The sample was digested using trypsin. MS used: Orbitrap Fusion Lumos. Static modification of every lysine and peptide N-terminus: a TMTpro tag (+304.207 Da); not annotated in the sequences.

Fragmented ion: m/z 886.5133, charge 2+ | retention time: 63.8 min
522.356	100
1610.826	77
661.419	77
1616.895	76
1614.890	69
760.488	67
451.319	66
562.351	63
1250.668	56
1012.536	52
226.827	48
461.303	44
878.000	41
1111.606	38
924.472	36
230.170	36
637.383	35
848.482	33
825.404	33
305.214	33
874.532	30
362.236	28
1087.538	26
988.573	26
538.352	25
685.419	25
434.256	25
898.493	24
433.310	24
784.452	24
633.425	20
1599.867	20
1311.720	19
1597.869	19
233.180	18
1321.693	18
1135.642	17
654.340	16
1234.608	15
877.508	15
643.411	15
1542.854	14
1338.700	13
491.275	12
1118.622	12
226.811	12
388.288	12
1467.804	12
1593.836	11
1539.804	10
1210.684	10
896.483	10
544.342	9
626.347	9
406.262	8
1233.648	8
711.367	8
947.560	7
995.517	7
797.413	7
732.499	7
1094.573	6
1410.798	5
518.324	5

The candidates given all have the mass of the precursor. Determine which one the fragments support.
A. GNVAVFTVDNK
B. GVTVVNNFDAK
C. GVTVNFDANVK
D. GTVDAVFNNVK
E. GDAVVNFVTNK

Pick B, GVTVVNNFDAK.

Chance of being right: 0.99
Matched peaks:
522.356  y2
661.419  b4
760.488  b5
451.319  y1
562.351  b3
1250.668  b9
1012.536  y6
461.303  b2
878.000  precursor-NH3++
1111.606  y7
637.383  y3
305.214  cleaved tag
874.532  b6
362.236  b1
988.573  b7
898.493  y5
433.310  a2
784.452  y4
633.425  a4
1311.720  y9
1135.642  b8
877.508  precursor-H2O++
643.411  b4-H2O
1118.622  b8-NH3
1210.684  y8
544.342  b3-H2O
1233.648  b9-NH3
995.517  y6-NH3
1094.573  y7-NH3
1410.798  y10
Likely co-fragmented peptide: EGYGNVYFSK (2+, m/z 886.48): b2 491.275, y2 538.352, b3 654.340, y3 685.419, b4 711.367, b5 825.404, y4 848.482, b6 924.472, b7 1087.538, b8 1234.608, y9 1338.700